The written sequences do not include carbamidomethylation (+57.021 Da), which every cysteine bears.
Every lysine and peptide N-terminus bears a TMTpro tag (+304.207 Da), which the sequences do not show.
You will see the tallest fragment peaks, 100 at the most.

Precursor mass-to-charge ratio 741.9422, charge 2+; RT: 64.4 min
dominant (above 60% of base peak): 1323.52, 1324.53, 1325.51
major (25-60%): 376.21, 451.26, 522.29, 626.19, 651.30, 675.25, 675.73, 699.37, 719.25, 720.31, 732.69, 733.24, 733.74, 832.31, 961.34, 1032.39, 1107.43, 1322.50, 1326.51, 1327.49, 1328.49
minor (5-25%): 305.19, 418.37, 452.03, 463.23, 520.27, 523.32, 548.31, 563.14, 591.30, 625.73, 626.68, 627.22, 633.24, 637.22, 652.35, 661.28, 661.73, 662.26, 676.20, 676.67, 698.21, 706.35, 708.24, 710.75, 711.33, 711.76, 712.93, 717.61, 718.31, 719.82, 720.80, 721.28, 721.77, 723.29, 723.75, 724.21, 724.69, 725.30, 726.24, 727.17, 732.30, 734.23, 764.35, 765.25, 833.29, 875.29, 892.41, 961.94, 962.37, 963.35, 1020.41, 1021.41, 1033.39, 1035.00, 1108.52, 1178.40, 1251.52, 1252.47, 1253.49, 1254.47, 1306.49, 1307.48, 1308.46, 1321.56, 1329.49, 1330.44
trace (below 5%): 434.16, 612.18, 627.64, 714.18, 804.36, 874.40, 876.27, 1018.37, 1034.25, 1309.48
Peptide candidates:
  ASGAQLEAK | 0.99
Molecular formula: C52[13C]14H113N13[15N]4O20 | Calculated monoisotopic mass: 1481.8699 Da | Matched intensity: 33% | Bond coverage: 8 of 8 | Source protein: Voltage-gated monoatomic cation channel TMEM109 (TMEM109, Q9BVC6) | Measured neutral mass: 1481.870 Da
Peak identities:
376.21 → b1
434.16 → y1-17
451.26 → y1
463.23 → b2
520.27 → b3
522.29 → y2
523.32 → y2 isotope
591.30 → b4
633.24 → y3-18
651.30 → y3
652.35 → y3 isotope
719.25 → b5
732.69 → prec-18(2+)
764.35 → y4
765.25 → y4 isotope
804.36 → a6
832.31 → b6
833.29 → b6 isotope
874.40 → y5-18
875.29 → y5-17
892.41 → y5
961.34 → b7
1020.41 → y7
1021.41 → y7 isotope
1032.39 → b8
1033.39 → b8 isotope
1107.43 → y8
1108.52 → y8 isotope

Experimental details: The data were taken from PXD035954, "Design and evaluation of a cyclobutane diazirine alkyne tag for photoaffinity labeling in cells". Taxonomy: Homo sapiens. The sample was digested using trypsin. Spectra were recorded on Orbitrap Fusion Lumos using CID fragmentation. MS2 resolution: low (0.5 m/z tolerance).